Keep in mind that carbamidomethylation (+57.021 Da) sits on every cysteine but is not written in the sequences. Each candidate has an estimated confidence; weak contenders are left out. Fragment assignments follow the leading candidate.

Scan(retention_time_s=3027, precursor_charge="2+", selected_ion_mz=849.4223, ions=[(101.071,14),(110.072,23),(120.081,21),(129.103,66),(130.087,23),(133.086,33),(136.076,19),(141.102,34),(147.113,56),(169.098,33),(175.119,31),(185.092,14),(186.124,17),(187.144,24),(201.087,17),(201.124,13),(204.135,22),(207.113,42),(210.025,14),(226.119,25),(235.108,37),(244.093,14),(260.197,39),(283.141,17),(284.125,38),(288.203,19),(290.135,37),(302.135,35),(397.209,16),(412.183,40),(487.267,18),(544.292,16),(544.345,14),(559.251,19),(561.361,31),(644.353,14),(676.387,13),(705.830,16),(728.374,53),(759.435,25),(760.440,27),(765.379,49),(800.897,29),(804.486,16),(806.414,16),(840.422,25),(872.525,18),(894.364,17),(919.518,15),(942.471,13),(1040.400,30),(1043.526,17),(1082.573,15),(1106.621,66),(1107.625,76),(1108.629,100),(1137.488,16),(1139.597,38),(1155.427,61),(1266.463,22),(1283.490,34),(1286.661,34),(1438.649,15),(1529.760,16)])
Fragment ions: y1 +K = 147.113 | y2 +L = 260.197 | y5 +TSL = 561.361 | y6 +D = 676.387 | y7 +K = 804.486 | y8 +D = 919.518 | y9 +Y = 1082.573 | y10 +G = 1139.597 | y11 +F = 1286.661 | y14 +GGE = 1529.760 | y14²⁺ = 765.379 | y15²⁺ +A = 800.897 | b2 +PA = 169.098 | b3 +G = 226.119 | b4 +G = 283.141 | b5 +E = 412.183 | b6 +F = 559.251 | b9 +GYD = 894.364 | b11 +KD = 1137.488 | b14 +TSL = 1438.649 | y1-H2O = 129.103 | y1-NH3 = 130.087 | a2 = 141.102 | precursor-H2O²⁺ = 840.422 | internal GGE = 244.093 | imm(F) = 120.081 | imm(Y) = 136.076
Assignment: PAGGEFGYDKDTSLLK, very high
Mods: none | Formula: C76H116N18O26 | Share of listed intensity explained: 40% | Cleavages seen: 13 of 15

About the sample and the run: This sample is of Homo sapiens origin. The sample: material: kidney tissue; method: LC-MS/MS, Q Exactive HF. Digested with trypsin. Precursors were fragmented using HCD.